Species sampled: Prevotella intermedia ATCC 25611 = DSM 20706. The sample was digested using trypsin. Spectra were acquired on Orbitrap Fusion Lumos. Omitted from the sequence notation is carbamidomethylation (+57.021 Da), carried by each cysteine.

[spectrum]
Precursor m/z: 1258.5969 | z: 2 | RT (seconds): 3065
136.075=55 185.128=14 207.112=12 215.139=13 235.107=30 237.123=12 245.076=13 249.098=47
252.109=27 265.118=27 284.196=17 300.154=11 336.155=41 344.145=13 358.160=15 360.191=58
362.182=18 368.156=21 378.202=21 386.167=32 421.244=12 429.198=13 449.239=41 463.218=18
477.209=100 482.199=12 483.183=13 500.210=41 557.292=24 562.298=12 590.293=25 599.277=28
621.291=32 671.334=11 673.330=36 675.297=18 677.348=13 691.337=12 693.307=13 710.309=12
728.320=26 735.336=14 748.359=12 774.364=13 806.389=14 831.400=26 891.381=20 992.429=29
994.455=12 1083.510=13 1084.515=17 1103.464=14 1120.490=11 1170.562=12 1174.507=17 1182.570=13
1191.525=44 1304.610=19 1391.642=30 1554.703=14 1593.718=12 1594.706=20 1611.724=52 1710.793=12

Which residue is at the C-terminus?
Glutamate, i.e. E.

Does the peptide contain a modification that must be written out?
None to report.

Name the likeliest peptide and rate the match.
LTYALDEVGYSIAQTYEVNHTE
Conf.: 99%

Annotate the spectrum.
360.19 (b3-H2O); 136.08 (Imm-Y); 1611.72 (y14); 1191.53 (y10); 336.16 (int TYA); 449.24 (b4); 500.21 (y4); 386.17 (y3); 235.11 (int YA); 1391.64 (y12); 992.43 (y8); 599.28 (y5); 265.12 (int TY); 252.11 (int NH); 728.32 (y6); 368.16 (y3-H2O); 378.20 (b3); 891.38 (y7); 1594.71 (y14-NH3); 1304.61 (y11); 463.22 (int YALD); 1174.51 (y10-NH3); 358.16 (int LDE); 185.13 (int AL); 806.39 (b7); 1554.70 (y13); 1103.46 (y9-NH3); 483.18 (y4-NH3); 245.08 (int DE); 344.15 (int DEV); 429.20 (int ALDE); 215.14 (b2); 677.35 (b6); 710.31 (y6-H2O); 421.24 (a4); 1710.79 (y15); 482.20 (y4-H2O); 1593.72 (y14-H2O); 207.11 (int YA-CO); 237.12 (int TY-CO); 300.15 (int ALD); 1120.49 (y9)

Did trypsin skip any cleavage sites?
Missed cleavages: none.

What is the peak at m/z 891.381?
Ion: y7. m/z: 891.381. Corresponds to the last 7 residues (YEVNHTE), charge 1+.